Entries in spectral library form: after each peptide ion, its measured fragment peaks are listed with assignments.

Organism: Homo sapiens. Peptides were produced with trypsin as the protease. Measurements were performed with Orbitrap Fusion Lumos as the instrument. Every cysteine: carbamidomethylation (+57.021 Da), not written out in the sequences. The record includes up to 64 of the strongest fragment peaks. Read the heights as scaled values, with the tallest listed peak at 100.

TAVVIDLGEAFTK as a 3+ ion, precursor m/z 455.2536
  110.072/48
  120.081/8 immonium F
  129.102/11 y(1)-H2O+
  145.098/34 a(2)+
  148.097/13
  148.106/21
  148.125/22
  148.134/15
  152.082/28
  159.113/9
  171.150/18 internal-VV-CO
  173.092/54 b(2)+
  180.077/29
  185.165/9
  187.108/13
  199.144/15 internal-VV
  201.123/18 internal-ID-CO
  217.082/12
  221.104/60
  227.139/12
  229.118/11 internal-ID
  230.150/22 y(2)-H2O+
  239.114/20
  248.160/13 y(2)+
  258.108/12 internal-GEA
  258.145/14
  263.114/11
  270.181/6 internal-AVV
  272.161/100 b(3)+
  276.119/9
  279.109/10
  280.147/5
  291.109/9
  308.160/6
  309.119/21
  309.155/6
  328.187/18 internal-VID
  343.234/13 a(4)+
  359.208/11
  371.229/50 b(4)+
  377.219/50 y(3)-H2O+
  385.243/9
  407.420/5
  411.848/12
  437.179/8
  438.162/13
  448.257/55 y(4)-H2O+
  466.265/9 y(4)+
  484.313/9 b(5)+
  500.270/8
  505.898/5
  506.225/7
  559.289/10
  577.300/16 y(5)-H2O+
  599.341/11 b(6)+
  614.379/6
  614.879/8
  616.311/8
  634.320/93 y(6)-H2O+
  652.332/19 y(6)+
  747.403/18 y(7)-H2O+
  862.430/12 y(8)-H2O+
  1066.480/6
  1198.807/6
Confidence in the match: 99%